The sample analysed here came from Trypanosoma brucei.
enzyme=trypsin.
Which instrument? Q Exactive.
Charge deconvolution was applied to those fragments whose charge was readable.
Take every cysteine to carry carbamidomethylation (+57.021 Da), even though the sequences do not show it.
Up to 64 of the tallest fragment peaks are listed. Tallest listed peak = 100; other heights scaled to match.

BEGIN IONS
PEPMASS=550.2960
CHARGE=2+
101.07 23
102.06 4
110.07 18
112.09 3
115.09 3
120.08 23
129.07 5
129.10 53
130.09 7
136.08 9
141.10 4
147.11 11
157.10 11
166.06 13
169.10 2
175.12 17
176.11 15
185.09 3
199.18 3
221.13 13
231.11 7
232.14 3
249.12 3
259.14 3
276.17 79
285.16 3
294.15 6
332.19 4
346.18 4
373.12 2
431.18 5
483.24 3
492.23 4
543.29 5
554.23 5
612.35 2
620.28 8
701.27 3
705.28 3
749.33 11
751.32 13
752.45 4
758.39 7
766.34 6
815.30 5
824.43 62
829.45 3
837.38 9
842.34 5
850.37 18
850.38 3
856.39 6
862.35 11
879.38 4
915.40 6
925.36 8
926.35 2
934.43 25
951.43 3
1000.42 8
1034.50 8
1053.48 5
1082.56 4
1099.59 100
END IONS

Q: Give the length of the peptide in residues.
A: 9 residues in total.

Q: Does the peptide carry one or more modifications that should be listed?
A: No reportable modification.

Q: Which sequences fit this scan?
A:
1) LLDRNPDTR: 98%

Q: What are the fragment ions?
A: 175.12 -> y1 | 276.17 -> y2 | 758.39 -> y6 | 612.35 -> b5 | 824.43 -> b7 | 259.14 -> y2-NH3 | 856.39 -> y7-NH3 | 199.18 -> a2 | 1099.59 -> parent | 483.24 -> int(DRNP) | 112.09 -> imm. R-NH3

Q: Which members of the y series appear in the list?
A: y1, y2 and y6.

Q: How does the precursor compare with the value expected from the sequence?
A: m/z calculated: 550.2964. Resulting error: -0.7 ppm.

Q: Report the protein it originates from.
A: Rac serine-threonine kinase, putative (Tb06.4M18.630, Q584T1), residues 374 to 382.